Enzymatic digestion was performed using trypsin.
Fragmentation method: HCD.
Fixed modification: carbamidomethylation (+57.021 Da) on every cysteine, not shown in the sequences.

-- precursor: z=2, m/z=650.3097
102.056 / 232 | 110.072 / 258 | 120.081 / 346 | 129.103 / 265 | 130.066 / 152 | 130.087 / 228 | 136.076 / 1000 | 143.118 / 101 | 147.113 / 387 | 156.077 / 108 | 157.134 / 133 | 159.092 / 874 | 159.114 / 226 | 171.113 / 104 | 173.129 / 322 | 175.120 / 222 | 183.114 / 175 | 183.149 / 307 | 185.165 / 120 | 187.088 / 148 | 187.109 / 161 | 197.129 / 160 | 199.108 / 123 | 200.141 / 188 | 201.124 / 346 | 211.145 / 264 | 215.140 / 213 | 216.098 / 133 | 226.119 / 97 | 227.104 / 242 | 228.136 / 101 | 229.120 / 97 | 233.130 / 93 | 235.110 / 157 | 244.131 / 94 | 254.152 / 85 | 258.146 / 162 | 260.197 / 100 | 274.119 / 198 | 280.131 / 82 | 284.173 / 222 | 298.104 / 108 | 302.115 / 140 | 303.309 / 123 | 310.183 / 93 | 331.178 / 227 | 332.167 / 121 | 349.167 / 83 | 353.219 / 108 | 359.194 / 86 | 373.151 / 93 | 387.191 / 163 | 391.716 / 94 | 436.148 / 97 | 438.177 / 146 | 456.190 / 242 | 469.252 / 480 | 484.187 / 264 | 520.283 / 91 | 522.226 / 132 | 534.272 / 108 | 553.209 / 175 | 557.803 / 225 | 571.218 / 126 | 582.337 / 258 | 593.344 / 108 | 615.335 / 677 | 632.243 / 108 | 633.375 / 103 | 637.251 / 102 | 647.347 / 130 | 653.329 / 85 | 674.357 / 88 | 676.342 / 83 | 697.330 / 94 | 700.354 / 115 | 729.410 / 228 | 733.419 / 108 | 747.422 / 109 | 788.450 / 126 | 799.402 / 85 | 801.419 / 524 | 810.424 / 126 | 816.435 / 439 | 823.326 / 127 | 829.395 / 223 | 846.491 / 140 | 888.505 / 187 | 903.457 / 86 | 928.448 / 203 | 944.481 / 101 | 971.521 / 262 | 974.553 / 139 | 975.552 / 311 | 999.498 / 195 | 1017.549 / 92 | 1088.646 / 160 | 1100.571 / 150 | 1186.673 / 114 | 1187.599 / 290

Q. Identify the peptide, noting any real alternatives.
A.
- (pyro)-QGEWSFIGQHK (high, 99%)

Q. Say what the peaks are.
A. 102.056 (E immonium), 110.072 (H immonium), 120.081 (F immonium), 129.103 (y1-H2O), 130.087 (y1-NH3), 147.113 (y1), 159.092 (W immonium), 284.173 (y2), 298.104 (b3), 373.151 (int(GEW)), 456.190 (a4), 469.252 (y4), 484.187 (b4), 534.272 (int(WSFI)), 553.209 (b5-H2O), 571.218 (b5), 582.337 (y5), 729.410 (y6), 799.402 (y7-NH3), 816.435 (y7)
Another precursor seems to contribute: ISEGIWPEEIK/2 at m/z 650.84, with 201.124 (b2), 260.197 (y2), 387.191 (b4), 615.335 (y5), 801.419 (y6), 971.521 (y8), 1100.571 (y9), 1187.599 (y10)